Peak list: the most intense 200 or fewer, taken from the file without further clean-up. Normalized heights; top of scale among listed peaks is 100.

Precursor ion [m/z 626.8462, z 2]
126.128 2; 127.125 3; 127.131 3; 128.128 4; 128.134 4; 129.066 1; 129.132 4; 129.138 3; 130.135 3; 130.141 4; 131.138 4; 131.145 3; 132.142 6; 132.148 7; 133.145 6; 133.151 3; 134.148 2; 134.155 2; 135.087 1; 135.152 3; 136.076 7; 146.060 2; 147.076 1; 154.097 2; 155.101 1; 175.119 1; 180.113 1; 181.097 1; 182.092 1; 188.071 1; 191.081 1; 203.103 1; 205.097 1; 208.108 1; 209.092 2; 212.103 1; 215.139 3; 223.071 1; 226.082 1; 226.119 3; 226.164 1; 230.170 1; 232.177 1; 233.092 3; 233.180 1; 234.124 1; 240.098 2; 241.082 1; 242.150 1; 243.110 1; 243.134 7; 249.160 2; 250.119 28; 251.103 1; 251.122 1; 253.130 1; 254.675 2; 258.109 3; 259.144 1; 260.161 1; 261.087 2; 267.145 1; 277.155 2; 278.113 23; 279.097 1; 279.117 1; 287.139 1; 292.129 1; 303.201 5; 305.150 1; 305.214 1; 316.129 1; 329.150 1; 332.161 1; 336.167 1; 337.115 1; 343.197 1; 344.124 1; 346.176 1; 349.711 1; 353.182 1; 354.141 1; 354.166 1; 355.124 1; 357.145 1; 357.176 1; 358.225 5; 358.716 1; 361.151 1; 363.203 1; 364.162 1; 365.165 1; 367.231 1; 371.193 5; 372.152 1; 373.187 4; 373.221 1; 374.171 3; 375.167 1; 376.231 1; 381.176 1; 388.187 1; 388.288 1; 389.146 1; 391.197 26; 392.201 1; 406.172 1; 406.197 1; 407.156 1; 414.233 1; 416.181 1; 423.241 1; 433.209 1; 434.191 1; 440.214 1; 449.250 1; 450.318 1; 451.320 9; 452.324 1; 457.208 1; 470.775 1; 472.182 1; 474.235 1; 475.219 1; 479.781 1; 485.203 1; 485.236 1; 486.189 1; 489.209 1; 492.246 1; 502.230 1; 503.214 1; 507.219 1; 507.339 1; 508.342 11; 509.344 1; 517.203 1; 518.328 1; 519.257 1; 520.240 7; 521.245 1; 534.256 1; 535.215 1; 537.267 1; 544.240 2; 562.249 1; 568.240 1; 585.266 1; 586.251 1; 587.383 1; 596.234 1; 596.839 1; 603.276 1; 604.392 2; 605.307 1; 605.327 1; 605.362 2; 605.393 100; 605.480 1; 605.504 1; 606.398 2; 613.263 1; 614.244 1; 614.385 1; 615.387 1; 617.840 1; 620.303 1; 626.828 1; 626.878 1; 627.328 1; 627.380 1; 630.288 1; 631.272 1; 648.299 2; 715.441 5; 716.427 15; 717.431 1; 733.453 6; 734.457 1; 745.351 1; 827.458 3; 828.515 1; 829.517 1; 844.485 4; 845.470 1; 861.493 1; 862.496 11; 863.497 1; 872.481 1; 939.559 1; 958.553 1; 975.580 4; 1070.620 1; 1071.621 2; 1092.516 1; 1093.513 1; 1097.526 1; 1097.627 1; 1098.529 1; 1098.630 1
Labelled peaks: 451.320 y1; 508.342 y2; 605.393 y3; 733.453 y4; 367.231 y4^2+; 862.496 y5; 975.580 y6; 278.113 b2; 391.197 b3; 520.240 b4; 648.299 b5; 745.351 b6; 587.383 y3-H2O; 715.441 y4-H2O; 716.427 y4-NH3; 358.716 y4-NH3^2+; 844.485 y5-H2O; 845.470 y5-NH3; 423.241 y5-NH3^2+; 958.553 y6-NH3; 479.781 y6-NH3^2+; 261.087 b2-NH3; 373.187 b3-H2O; 374.171 b3-NH3; 502.230 b4-H2O; 503.214 b4-NH3; 630.288 b5-H2O; 631.272 b5-NH3; 250.119 a2; 363.203 a3; 492.246 a4; 620.303 a5; 617.840 precursor-H2O^2+; 215.139 internal-LE-CO; 226.119 internal-QP; 240.098 internal-EQ-H2O; 243.134 internal-LE; 249.160 internal-YL-CO; 258.109 internal-EQ; 277.155 internal-YL; 353.182 internal-LEQ-H2O; 371.193 internal-LEQ; 388.187 internal-YLE-H2O; 406.197 internal-YLE; 534.256 internal-YLEQ; 136.076 Imm-Y; 305.214 intact tag; 126.128 reporter ion; 127.125 reporter ion; 127.131 reporter ion; 128.128 reporter ion; 128.134 reporter ion; 129.132 reporter ion; 129.138 reporter ion; 130.135 reporter ion; 130.141 reporter ion; 131.138 reporter ion; 131.145 reporter ion; 132.142 reporter ion; 132.148 reporter ion; 133.145 reporter ion; 133.151 reporter ion; 134.148 reporter ion; 134.155 reporter ion; 135.152 reporter ion; 251.122 a2 M+1; 279.117 b2 M+1; 392.201 b3 M+1; 452.324 y1 M+1; 509.344 y2 M+1; 521.245 b4 M+1; 606.398 y3 M+1; 717.431 y4-NH3 M+1; 734.457 y4 M+1; 863.497 y5 M+1
Suggested sequence: NYLEQPGK[+304.2071]
Confidence in the match: 0.99
Mods: a TMTpro tag on K8 | Formula: C50[13C]7H90N12[15N]2O17 | Matched intensity: 82% | From protein: Sarcoplasmic/endoplasmic reticulum calcium ATPase 2 (Atp2a2, O55143) | Protein's organism: Mus musculus | Neutral mass: 1251.678 Da

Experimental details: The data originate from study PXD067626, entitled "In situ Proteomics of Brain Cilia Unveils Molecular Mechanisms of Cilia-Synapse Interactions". The sample was prepared from Mus musculus. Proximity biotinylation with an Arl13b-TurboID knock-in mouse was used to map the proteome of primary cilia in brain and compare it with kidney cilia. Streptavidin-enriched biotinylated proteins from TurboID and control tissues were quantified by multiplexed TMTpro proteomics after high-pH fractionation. Proteins were subjected to digestion with trypsin. Fragmentation technique: HCD.